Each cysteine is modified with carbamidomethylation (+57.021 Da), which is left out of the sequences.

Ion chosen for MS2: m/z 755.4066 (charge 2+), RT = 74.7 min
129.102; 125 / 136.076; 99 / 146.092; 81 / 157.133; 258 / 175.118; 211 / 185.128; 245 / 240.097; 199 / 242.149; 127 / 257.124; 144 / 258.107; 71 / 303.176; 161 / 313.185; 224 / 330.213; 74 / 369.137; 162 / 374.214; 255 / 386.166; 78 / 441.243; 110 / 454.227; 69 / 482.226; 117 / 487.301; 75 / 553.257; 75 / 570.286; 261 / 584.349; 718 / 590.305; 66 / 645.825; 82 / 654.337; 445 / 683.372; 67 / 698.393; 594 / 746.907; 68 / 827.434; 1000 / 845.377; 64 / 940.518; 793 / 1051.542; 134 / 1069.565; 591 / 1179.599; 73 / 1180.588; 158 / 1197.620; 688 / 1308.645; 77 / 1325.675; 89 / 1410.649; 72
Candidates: {"ALQQEIENPLAQR": 0.99}
Modifications: none
Elemental formula: C64H108N20O22
Monoisotopic mass: 1508.7947 Da
Share of listed intensity explained: 90%
Backbone bonds with an ion: 11 of 12
Residues whose order the peaks leave open: A1-L2
Identified fragments: 175.118 is y1; 303.176 is y2; 374.214 is y3; 487.301 is y4; 584.349 is y5; 698.393 is y6; 827.434 is y7; 940.518 is y8; 1069.565 is y9; 1197.620 is y10; 1325.675 is y11; 185.128 is b2; 313.185 is b3; 441.243 is b4; 570.286 is b5; 683.372 is b6; 1051.542 is y9-H2O; 1179.599 is y10-H2O; 1180.588 is y10-NH3; 590.305 is y10-H2O^2; 1308.645 is y11-NH3; 654.337 is y11-H2O^2; 553.257 is b5-NH3; 157.133 is a2; 240.097 is internal QE-H2O; 242.149 is internal LQ; 257.124 is internal QQ; 258.107 is internal QE; 386.166 is internal QQE; 454.227 is internal IENP

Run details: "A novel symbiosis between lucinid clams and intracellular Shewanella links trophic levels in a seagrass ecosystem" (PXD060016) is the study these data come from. Conditions of this sample: organism: Loripes orbiculatus with symbionts (Candidatus Thiodiazotropha taylori, Shewanella sp.); material: gill tissue; setting: intertidal seagrass sediment. Cleaved with trypsin. Fragmentation by HCD; spectra measured on Q Exactive HF.